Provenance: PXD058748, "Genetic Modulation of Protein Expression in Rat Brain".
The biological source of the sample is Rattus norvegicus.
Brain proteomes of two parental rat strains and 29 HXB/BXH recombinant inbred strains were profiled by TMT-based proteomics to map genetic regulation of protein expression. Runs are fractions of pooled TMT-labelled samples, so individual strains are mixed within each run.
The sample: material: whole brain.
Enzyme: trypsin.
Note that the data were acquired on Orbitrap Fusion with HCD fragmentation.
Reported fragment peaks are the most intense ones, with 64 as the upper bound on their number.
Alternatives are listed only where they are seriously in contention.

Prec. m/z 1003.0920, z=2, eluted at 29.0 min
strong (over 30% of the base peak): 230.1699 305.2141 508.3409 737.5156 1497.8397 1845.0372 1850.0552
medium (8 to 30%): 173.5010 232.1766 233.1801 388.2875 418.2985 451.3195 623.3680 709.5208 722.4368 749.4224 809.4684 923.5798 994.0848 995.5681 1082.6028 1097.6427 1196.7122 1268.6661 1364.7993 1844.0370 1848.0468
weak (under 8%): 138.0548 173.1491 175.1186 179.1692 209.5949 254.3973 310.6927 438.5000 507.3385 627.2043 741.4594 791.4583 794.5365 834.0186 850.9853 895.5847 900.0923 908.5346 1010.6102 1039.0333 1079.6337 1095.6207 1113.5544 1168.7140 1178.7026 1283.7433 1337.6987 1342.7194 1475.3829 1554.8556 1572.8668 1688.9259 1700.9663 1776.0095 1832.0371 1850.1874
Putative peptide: [+304.2071]-K[+304.2071]GESSVSVDGK[+304.2071] - 0.99
Chemical formula: C68[13C]21H152N16[15N]6O28
Calculated mass: 2004.1673 Da
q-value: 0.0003
Species: Rattus norvegicus
Annotation:
ion	m/z
tag ion	305.2141
y1	451.3195
y2	508.3409
y3	623.3680
a1	709.5208
y4	722.4368
b1	737.5156
b9++	749.4224
y5-H2O	791.4583
b2	794.5365
y5	809.4684
a3	895.5847
y6	908.5346
b3	923.5798
prec-H2O++	994.0848
y7	995.5681
b4	1010.6102
b5-H2O	1079.6337
y8	1082.6028
b5	1097.6427
a6	1168.7140
b6-H2O	1178.7026
b6	1196.7122
y10	1268.6661
b7	1283.7433
b8-H2O	1364.7993
b9	1497.8397
b10	1554.8556